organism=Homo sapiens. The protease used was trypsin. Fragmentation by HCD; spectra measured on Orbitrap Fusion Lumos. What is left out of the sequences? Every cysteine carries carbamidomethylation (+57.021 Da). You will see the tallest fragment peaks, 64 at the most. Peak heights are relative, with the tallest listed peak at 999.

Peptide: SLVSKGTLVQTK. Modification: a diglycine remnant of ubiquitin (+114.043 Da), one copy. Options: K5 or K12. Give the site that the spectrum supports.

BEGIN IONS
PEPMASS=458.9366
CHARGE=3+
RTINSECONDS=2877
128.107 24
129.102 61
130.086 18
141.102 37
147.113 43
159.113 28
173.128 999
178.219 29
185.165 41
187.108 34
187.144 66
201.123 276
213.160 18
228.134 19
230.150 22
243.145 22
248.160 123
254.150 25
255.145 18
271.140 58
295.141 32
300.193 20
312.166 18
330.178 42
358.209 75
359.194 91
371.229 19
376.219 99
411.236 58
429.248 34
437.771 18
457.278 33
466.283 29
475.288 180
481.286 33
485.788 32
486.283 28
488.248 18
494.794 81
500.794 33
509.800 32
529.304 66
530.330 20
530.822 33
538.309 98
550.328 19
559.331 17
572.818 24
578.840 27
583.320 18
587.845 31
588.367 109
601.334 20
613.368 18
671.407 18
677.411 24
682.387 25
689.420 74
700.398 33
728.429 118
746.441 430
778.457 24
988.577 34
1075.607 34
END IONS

Site assignment: K5 (SLVSK(gg)GTLVQTK). Fits K5, not K12: y2 at 248.160, y4 at 475.288 and y7 at 746.441.

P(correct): 0.99
What each peak is: 129.10: y1-H2O | 130.09: y1-NH3 | 147.11: y1 | 159.11: int(VS-CO) | 173.13: a2 | 185.17: int(LV-CO) | 187.11: int(VS) | 201.12: b2 | 213.16: int(LV) | 228.13: int(VQ) | 230.15: y2-H2O | 248.16: y2 | 300.19: b3 | 312.17: int(SK(gg)-H2O) | 330.18: int(SK(gg)) | 358.21: y3-H2O | 359.19: y3-NH3 | 371.23: int(GTLV) | 376.22: y3 | 411.24: int(VSK(gg)-H2O) | 429.25: int(VSK(gg)) | 457.28: y4-H2O | 475.29: y4 | 485.79: y8-H2O²⁺ | 486.28: y8-NH3²⁺ | 488.25: int(SK(gg)GT) | 494.79: y8²⁺ | 529.30: y9-H2O²⁺ | 538.31: y9²⁺ | 578.84: y10-H2O²⁺ | 587.85: y10²⁺ | 588.37: y5 | 671.41: y6-H2O | 689.42: y6 | 728.43: y7-H2O | 746.44: y7 | 988.58: y8 | 1075.61: y9